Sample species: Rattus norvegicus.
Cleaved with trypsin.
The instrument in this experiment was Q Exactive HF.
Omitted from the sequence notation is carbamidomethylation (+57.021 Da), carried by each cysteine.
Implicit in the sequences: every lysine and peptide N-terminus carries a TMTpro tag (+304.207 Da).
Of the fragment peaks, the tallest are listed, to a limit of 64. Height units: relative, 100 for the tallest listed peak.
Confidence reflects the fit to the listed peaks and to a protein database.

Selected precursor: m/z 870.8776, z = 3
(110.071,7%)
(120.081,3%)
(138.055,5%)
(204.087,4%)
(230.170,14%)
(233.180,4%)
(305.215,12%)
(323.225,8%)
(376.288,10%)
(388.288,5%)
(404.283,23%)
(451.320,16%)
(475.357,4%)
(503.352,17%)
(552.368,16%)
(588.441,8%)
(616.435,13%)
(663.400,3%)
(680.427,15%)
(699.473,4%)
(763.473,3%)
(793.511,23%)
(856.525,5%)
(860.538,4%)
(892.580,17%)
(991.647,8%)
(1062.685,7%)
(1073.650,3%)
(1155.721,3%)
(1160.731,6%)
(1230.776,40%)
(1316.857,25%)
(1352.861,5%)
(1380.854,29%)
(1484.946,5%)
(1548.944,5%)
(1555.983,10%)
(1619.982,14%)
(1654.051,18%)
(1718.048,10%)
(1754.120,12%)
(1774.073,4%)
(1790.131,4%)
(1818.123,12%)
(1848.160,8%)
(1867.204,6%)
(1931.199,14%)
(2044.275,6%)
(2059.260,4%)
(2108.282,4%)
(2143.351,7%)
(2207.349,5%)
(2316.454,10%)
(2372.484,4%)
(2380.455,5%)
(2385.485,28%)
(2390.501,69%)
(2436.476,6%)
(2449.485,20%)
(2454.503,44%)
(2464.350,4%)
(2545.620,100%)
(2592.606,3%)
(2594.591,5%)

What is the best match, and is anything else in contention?
VVIM(+15.99)GAGKPAAVVLQTK
Est. probability: 0.99

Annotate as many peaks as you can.
305.215: cleaved tag, 376.288: a1+, 404.283: b1+, 451.320: y1+, 475.357: a2+, 503.352: b2+, 552.368: y2+, 588.441: a3+, 616.435: b3+, 663.400: y3-NH3+, 680.427: y3+, 699.473: b4-CH4SO+, 763.473: b4+, 793.511: y4+, 892.580: y5+, 991.647: y6+, 1062.685: y7+, 1230.776: y9+, 1316.857: b8-CH4SO+, 1352.861: a8+, 1380.854: b8+, 1484.946: b10-CH4SO+, 1548.944: b10+, 1555.983: b11-CH4SO+, 1619.982: b11+, 1754.120: b13-CH4SO+, 1790.131: a13+, 1818.123: b13+, 1848.160: y13+, 1867.204: b14-CH4SO+, 1931.199: b14+, 2044.275: y15-CH4SO+, 2059.260: b15+, 2108.282: y15+, 2143.351: y16-CH4SO+, 2207.349: y16+